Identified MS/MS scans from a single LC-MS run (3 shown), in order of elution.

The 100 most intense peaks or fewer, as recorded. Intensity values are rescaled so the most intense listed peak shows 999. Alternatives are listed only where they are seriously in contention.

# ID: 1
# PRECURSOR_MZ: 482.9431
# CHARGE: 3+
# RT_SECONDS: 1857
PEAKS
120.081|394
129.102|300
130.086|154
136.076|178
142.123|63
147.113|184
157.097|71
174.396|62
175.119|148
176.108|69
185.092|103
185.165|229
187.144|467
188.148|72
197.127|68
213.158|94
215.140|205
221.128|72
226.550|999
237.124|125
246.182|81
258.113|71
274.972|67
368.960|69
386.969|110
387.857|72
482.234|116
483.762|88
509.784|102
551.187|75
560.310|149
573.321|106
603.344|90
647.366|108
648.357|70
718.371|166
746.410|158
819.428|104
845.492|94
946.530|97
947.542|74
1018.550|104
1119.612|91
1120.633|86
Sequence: ITLTSSNVKNLEK - 0.90
PTMs: none
Precursor error: -1.0 ppm
Share of listed intensity explained: 31%
Backbone bonds with an ion: 5 of 12
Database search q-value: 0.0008
Assigned peaks: a2 187.144, y1-H2O 129.102, b2 215.140, y1 147.113, y1-NH3 130.086, y10^2 560.310, y9 1018.550, y9^2 509.784, y10 1119.612, b6 603.344, a2+i 188.148, b2-H2O 197.127

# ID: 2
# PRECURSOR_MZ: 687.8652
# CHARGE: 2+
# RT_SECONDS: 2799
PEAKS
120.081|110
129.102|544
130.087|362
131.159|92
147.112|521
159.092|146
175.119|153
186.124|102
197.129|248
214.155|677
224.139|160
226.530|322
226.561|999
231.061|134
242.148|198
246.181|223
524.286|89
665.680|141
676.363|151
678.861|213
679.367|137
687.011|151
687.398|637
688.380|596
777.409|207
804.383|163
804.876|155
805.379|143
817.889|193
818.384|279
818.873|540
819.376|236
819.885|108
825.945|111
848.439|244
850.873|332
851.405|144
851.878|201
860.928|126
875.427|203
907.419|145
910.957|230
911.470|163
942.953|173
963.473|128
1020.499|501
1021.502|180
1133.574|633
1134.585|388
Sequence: QILGDATETGLTR - 0.99
PTMs: none
Precursor error: +0.6 ppm
Share of listed intensity explained: 30%
Backbone bonds with an ion: 7 of 12
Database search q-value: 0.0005
Assigned peaks: a2 214.155, y11 1133.574, y10 1020.499, y11+i 1134.585, y8 848.439, p-H2O^2 678.861, y7 777.409, b2 242.148, y10+i 1021.502, b2-H2O 224.139, y1 175.119, y6 676.363, p-H2O^2+i 679.367, y9 963.473

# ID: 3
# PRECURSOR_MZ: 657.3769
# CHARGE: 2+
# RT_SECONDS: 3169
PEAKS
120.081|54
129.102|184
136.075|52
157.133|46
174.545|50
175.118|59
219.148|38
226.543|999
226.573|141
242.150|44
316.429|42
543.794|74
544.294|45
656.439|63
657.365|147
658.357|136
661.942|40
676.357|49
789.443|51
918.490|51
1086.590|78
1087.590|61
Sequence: KVPAEIGPDFLK - 0.90
PTMs: none
Precursor error: +0.1 ppm
Share of listed intensity explained: 26%
Backbone bonds with an ion: 4 of 11
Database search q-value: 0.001
Assigned peaks: y1-H2O 129.102, y10 1086.590, y10^2 543.794, y10+i 1087.590, F immonium 120.081, y7 789.443, y8 918.490, y6 676.357, y10^2+i 544.294

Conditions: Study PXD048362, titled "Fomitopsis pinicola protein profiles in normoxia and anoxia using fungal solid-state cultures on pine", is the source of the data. The origin of the sample is Fomitopsis pinicola. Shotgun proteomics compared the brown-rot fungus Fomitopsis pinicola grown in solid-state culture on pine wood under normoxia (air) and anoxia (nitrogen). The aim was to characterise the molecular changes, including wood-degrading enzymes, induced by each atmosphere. Digestion enzyme: trypsin. For these measurements the instrument was Orbitrap Exploris 480.